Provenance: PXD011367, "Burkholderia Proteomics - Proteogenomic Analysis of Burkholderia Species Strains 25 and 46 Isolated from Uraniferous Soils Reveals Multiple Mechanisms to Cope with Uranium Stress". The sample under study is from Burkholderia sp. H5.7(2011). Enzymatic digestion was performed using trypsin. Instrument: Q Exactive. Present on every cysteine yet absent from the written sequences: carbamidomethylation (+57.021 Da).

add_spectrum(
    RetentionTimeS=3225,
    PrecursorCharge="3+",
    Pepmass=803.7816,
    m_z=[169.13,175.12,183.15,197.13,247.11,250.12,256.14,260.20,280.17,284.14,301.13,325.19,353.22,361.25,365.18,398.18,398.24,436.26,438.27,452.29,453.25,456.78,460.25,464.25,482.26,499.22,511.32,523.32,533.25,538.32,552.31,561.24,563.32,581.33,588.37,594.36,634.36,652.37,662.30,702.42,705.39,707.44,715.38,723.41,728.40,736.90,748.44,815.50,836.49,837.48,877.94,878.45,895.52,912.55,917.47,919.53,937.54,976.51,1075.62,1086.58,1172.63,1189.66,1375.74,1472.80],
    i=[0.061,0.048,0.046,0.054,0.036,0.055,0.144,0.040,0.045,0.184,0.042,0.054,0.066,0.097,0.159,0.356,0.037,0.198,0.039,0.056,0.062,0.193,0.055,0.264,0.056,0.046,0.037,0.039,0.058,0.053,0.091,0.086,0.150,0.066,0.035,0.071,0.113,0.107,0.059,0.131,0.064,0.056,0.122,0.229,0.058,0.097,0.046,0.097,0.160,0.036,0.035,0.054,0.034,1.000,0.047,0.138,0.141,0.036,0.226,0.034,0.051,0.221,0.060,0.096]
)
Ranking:
1. EPVGVVAAITPWNYPLNQVTLK (0.99)
Modified residues: none
Formula: C113H177N27O31
Theoretical neutral mass: 2408.3104 Da
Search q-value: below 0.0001
Measured neutral mass: 2408.323 Da
Assigned peaks: PV-CO internal = 169.13, PV internal = 197.13, PW-CO internal = 256.14, y2 = 260.20, PW internal = 284.14, WN internal = 301.13, PLN internal = 325.19, PVGV internal = 353.22, y3 = 361.25, b4-H2O = 365.18, PWN internal = 398.18, PVGVV internal = 452.29, y8(2+) = 456.78, b5-H2O = 464.25, b5 = 482.26, PVGVVA internal = 523.32, y9(2+) = 538.32, PLNQV internal = 552.31, PWNY internal = 561.24, b6-H2O = 563.32, b6 = 581.33, y5 = 588.37, b7-H2O = 634.36, b7 = 652.37, y6 = 702.42, b8-H2O = 705.39, b8 = 723.41, y12(2+) = 736.90, y7 = 815.50, b9 = 836.49, y8-NH3 = 895.52, y8 = 912.55, b10-H2O = 919.53, b10 = 937.54, y9 = 1075.62, y10-NH3 = 1172.63, y10 = 1189.66, y11 = 1375.74, y12 = 1472.80